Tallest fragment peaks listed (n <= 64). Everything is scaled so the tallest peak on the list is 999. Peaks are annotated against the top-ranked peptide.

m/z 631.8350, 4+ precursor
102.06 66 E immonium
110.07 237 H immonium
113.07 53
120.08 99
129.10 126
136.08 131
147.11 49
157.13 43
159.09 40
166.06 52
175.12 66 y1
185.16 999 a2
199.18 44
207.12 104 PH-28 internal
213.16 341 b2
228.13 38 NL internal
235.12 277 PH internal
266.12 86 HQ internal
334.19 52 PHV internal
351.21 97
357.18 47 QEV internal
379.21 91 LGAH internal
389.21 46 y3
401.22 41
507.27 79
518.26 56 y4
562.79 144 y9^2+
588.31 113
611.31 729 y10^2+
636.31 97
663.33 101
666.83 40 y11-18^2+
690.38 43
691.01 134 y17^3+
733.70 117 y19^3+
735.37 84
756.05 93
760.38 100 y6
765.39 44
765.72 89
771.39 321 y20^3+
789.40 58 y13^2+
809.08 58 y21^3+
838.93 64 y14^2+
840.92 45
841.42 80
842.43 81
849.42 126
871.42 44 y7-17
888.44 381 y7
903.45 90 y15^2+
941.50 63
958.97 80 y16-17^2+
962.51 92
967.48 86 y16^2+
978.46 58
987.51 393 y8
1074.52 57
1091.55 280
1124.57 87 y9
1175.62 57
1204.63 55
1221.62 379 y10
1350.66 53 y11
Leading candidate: VILGAHQEVNLEPHVQEIEVS[+27.9949]R
Confidence in the match: 85%
Other candidates: other (confidence 15%)
Formula: C110H178N32O36 | Theoretical neutral mass: 2523.3082 Da | Backbone bonds with an ion: 17 of 21 | From protein: Plasminogen (PLG, P00747) | Residues: 635-656 | Neutral mass: 2523.311 Da | Stretches of unproven order: G4-A5, N10-L11, E17-I18, V20-S21

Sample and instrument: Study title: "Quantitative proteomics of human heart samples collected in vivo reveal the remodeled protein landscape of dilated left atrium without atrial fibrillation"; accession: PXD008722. Species sampled: Homo sapiens. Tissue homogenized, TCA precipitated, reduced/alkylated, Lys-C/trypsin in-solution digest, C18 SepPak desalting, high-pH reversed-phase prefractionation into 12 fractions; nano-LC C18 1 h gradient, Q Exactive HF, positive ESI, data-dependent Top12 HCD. Sample conditions: material: right atrium biopsy; clinical group: mitral valve regurgitation; fraction: 1. Digestion was done with trypsin. Frag. method: HCD.